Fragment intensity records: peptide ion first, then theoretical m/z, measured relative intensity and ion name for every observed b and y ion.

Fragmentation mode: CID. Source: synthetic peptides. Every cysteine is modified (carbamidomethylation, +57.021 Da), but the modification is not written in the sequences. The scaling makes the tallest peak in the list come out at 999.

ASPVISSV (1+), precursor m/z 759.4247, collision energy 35
256.129 <30> b3
355.198 <220> b4
405.234 <150> y4
468.282 <819> b5
555.314 <460> b6
601.356 <999> y6
642.346 <979> b7
688.388 <70> y7

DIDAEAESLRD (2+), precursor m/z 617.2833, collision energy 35
229.118 <50> b2
290.146 <80> y2
344.145 <60> b3
403.230 <50> y3
415.182 <60> b4
490.262 <170> y4
503.228 <30> y9^2
544.225 <110> b5
550.765 <999> b10^2
559.770 <20> y10^2
690.342 <190> y6
744.305 <110> b7
819.384 <120> y7
831.337 <50> b8
890.421 <60> y8
944.421 <50> b9
1005.448 <160> y9
1100.522 <10> b10

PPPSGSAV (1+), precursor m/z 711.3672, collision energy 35
379.198 <30> b4
420.209 <10> y5
436.219 <40> b5
517.262 <350> y6
523.251 <40> b6
594.288 <110> b7
614.314 <999> y7

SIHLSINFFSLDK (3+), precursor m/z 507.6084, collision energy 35
201.123 <20> b2
262.140 <80> y2
305.166 <160> y5^2
326.195 <40> b6^2
338.182 <30> b3
375.224 <210> y3
378.700 <260> y6^2
383.216 <290> b7^2
435.721 <230> y7^2
451.266 <40> b4
456.751 <559> b8^2
462.256 <999> y4
492.263 <70> y8^2
530.285 <200> b9^2
538.298 <70> b5
573.801 <40> b10^2
592.322 <20> y10^2
609.324 <989> y5
630.343 <20> b11^2
651.382 <150> b6
660.851 <40> y11^2
687.856 <70> b12^2
756.393 <500> y6
765.425 <270> b7
870.436 <110> y7
912.494 <190> b8

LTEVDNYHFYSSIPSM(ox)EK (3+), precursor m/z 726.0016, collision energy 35
215.139 <20> b2
304.141 <20> y5^2
344.182 <20> b3
443.250 <20> b4
510.223 <10> y4
558.277 <20> b5
560.259 <20> b9^2
607.276 <500> y5
641.791 <40> b10^2
671.311 <50> y11^2
672.320 <20> b6
685.307 <20> b11^2
752.842 <40> y12^2
785.365 <120> b13^2
807.392 <50> y7
809.864 <100> y13^2
835.383 <10> b7
867.377 <310> y14^2
894.424 <70> y8
916.912 <360> y15^2
950.925 <10> b16^2
972.442 <130> b8
981.433 <999> y16^2
1031.957 <190> y17^2
1057.487 <40> y9
1204.555 <20> y10

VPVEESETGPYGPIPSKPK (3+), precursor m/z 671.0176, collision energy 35
197.128 <40> b2
244.166 <60> y2
278.676 <80> y5^2
296.197 <60> b3
383.745 <120> y7^2
412.255 <999> y8^2
425.239 <40> b4
459.293 <160> y4
493.787 <40> y9^2
542.313 <220> y10^2
554.282 <60> b5
556.345 <739> y5
570.824 <160> y11^2
621.348 <180> y12^2
641.314 <100> b6
685.869 <20> y13^2
729.385 <160> y14^2
766.482 <460> y7
770.357 <100> b7
793.907 <120> y15^2
823.504 <200> y8
858.428 <619> y16^2
871.404 <60> b8
884.444 <40> b17^2
907.962 <799> y17^2
928.426 <180> b9
932.970 <60> b18^2
956.489 <360> y18^2
986.567 <80> y9
1188.542 <60> b11
1245.563 <100> b12
1455.700 <60> b14

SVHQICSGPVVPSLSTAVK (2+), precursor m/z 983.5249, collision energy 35
324.167 <30> b3
418.266 <10> y4
452.225 <120> b4
505.298 <40> y5
533.261 <10> b10^2
549.332 <20> y11^2
565.309 <100> b5
582.795 <20> b11^2
618.382 <20> y6
621.359 <20> y13^2
674.838 <30> b13^2
701.374 <20> y14^2
705.414 <40> y7
725.340 <70> b6
731.380 <10> b14^2
757.916 <10> y15^2
774.896 <20> b15^2
802.467 <999> y8
812.372 <80> b7
821.945 <30> y16^2
825.419 <20> b16^2
860.938 <80> b17^2
869.393 <160> b8
890.475 <380> y17^2
901.535 <160> y9
910.472 <100> b18^2
940.009 <130> y18^2
966.446 <240> b9
1000.604 <20> y10
1065.515 <130> b10
1097.656 <160> y11
1154.678 <160> y12
1164.583 <689> b11
1241.710 <160> y13
1261.636 <20> b12
1348.668 <20> b13
1401.741 <370> y14
1461.752 <60> b14
1514.825 <180> y15
1548.784 <20> b15
1642.883 <40> y16
1649.832 <20> b16
1720.869 <20> b17
1819.937 <20> b18

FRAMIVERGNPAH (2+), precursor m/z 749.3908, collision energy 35
227.114 <39> y2
304.177 <157> b2
324.167 <137> y3
375.214 <98> b3
424.228 <20> b7^2
438.210 <59> y4
440.225 <78> y8^2
495.231 <78> y5
496.767 <39> y9^2
502.279 <59> b8^2
506.254 <118> b4
530.790 <39> b9^2
562.287 <59> y10^2
587.811 <431> b10^2
597.806 <196> y11^2
619.338 <78> b5
636.338 <176> b11^2
651.332 <999> y6
671.856 <725> b12^2
675.857 <59> y12^2
718.407 <607> b6
780.375 <39> y7
847.449 <529> b7
879.443 <196> y8
992.527 <118> y9
1003.551 <196> b8
1060.572 <39> b9
1123.568 <176> y10
1174.615 <59> b10
1194.605 <431> y11
1342.705 <98> b12

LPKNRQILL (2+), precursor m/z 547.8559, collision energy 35
211.144 <30> b2
227.145 <20> b4^2
245.186 <80> y2
321.719 <10> y5^2
339.239 <30> b3
358.270 <20> y3
369.224 <170> b6^2
425.767 <919> b7^2
442.787 <559> y7^2
453.282 <20> b4
482.309 <839> b8^2
486.329 <20> y4
491.314 <999> y8^2
609.383 <40> b5
642.430 <40> y5
737.442 <70> b6
756.473 <180> y6
850.526 <120> b7
884.568 <120> y7
963.610 <20> b8
981.620 <30> y8

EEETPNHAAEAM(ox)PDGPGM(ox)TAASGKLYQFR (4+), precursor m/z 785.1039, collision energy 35
514.929 <10> y14^3
572.279 <10> y16^3
590.249 <30> b11^2
604.630 <420> y17^3
653.641 <70> y18^3
663.767 <180> b12^2
677.320 <30> y19^3
769.807 <130> b14^2
771.890 <60> y14^2
800.401 <110> y15^2
857.914 <40> y16^2
875.355 <20> b17^2
883.744 <120> y25^3
906.441 <999> y17^2
908.374 <50> b8
917.427 <50> y26^3
960.441 <30> y27^3
979.412 <30> b9
1015.477 <10> y19^2
1108.454 <20> b10
1179.491 <10> b11
1326.527 <30> b12

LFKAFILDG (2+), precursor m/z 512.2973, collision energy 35
191.066 <200> y2
261.160 <120> b2
304.150 <130> y3
389.255 <50> b3
417.234 <160> y4
455.755 <10> y8^2
460.292 <130> b4
474.781 <999> b8^2
564.303 <40> y5
607.360 <150> b5
635.340 <70> y6
720.444 <270> b6
763.435 <330> y7
833.528 <460> b7
910.503 <40> y8

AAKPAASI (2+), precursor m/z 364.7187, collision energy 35
132.102 <290> y1
143.081 <210> b2
219.134 <440> y2
220.137 <30> b5^2
271.176 <110> b3
290.171 <90> y3
299.171 <120> b7^2
439.266 <60> b5
458.261 <420> y5
510.303 <569> b6
586.356 <719> y6
597.336 <999> b7
657.393 <50> y7

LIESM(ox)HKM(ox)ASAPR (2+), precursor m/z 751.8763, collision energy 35
272.172 <250> y2
343.209 <250> y3
430.241 <250> y4
501.278 <500> y5
574.271 <999> y10^2
638.792 <749> y11^2
648.313 <749> y6
776.408 <500> y7
855.439 <500> b7
913.467 <500> y8

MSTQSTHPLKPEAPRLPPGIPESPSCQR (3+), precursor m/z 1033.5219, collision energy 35
448.186 <10> b4
636.266 <10> b6
647.293 <20> y5
662.819 <20> y12^2
719.361 <10> y13^2
734.325 <100> y6
773.325 <130> b7
797.412 <20> y14^2
831.425 <30> b15^2
845.938 <110> y15^2
863.368 <40> y7
870.377 <20> b8
881.457 <310> y16^2
887.967 <20> b16^2
945.978 <40> y17^2
960.420 <110> y8
983.461 <40> b9
985.020 <20> b18^2
994.505 <619> y18^2
1013.531 <50> b19^2
1058.552 <90> y19^2
1070.073 <40> b20^2
1111.556 <110> b10
1115.094 <40> y20^2
1118.599 <20> b21^2
1130.526 <20> y10
1163.620 <999> y21^2
1183.120 <100> b22^2
1208.609 <10> b11
1226.636 <20> b23^2
1227.579 <20> y11
1232.150 <180> y22^2
1282.674 <70> y23^2
1318.679 <10> b25^2
1324.631 <70> y12
1326.190 <90> y24^2
1337.652 <70> b12
1408.689 <20> b13
1437.715 <20> y13
1593.817 <20> y14
1661.843 <20> b15